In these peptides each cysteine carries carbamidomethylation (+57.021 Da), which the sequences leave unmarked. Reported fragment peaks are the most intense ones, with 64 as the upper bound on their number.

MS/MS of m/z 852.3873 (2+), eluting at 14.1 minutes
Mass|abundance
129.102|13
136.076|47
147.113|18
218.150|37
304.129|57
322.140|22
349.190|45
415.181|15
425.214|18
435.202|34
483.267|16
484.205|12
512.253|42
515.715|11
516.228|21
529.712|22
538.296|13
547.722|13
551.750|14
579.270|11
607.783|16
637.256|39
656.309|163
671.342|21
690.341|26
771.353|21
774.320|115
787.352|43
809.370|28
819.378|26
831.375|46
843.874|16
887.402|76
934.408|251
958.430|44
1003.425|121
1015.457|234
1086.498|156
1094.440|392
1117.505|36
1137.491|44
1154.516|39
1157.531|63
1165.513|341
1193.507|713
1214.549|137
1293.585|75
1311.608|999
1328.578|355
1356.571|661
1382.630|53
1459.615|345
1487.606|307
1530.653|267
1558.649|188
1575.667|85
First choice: GTYAPGAAGAIHSDMER 99%
Modified residues: none
Elemental formula: C71H110N22O25S
Precursor error: -7.8 ppm
Protein match: Obg-like ATPase homolog (PPAR00522_LOCUS8936, A0A7S0UYI7)
Location: 328-344
Observed mass: 1702.760 Da
Peak assignments:
y3	435.202
y5	637.256
y6	774.320
y7	887.402
y8	958.430
y9	1015.457
y10	1086.498
y11	1157.531
y11++	579.270
y12	1214.549
y12++	607.783
y13	1311.608
y13++	656.309
y14	1382.630
b3	322.140
y13-H2O	1293.585
b3-H2O	304.129
precursor-NH3++	843.874
internal-PGAAGA	425.214
Imm-Y	136.076

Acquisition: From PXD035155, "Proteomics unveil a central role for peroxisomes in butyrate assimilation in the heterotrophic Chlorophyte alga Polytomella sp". The sample was sourced from Polytomella sp. SAG 198.80. The study asks which metabolic pathways let the non-photosynthetic green alga Polytomella sp. assimilate butyrate, a volatile fatty acid found in dark fermentation effluents. Cells were grown on acetate or butyrate at 1 gC/L, sampled in exponential phase and compared by label-free quantitative proteomics, with three biological replicates per carbon source. Sample details: strain: SAG 198.80; material: cells; medium: HAP medium with acetate (1 gC/L); time: exponential growth phase. Cleaved with trypsin. Source instrument: Q Exactive HF.